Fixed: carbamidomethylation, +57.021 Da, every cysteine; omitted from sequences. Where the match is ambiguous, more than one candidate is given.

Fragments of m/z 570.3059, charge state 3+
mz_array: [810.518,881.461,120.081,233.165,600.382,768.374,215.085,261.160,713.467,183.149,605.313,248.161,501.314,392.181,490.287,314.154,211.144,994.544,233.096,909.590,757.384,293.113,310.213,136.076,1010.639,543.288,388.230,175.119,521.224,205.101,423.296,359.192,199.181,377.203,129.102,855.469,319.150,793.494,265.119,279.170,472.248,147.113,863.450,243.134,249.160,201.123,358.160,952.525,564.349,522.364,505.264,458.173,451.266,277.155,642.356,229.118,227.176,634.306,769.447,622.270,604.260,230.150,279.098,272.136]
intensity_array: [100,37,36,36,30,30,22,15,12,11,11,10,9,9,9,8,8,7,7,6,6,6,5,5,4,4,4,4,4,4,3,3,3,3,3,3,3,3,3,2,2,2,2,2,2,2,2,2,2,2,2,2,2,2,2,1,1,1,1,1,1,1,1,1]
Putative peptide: SRIDAVDPSGFLYIR, probability 0.90
Elemental formula: C77H121N21O23
Calculated monoisotopic mass: 1707.8944 Da
Error: +0.8 ppm
Share of listed intensity explained: 13%
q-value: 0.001
Neutral mass: 1707.896 Da
Order not shown by the fragments: S1-D4, S9-F11, Y13-I14
What each peak is:
imm F: 120.08
imm Y: 136.08
y(1): 175.12
y(3): 451.27
b(4): 472.25
b(5): 543.29
y(4): 564.35
b(6): 642.36
b(7): 757.38
y(7): 855.47
y(8): 952.53

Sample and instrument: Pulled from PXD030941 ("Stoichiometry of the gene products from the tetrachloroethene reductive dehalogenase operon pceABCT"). The sample was digested using trypsin. For these measurements the instrument was Orbitrap Exploris 480.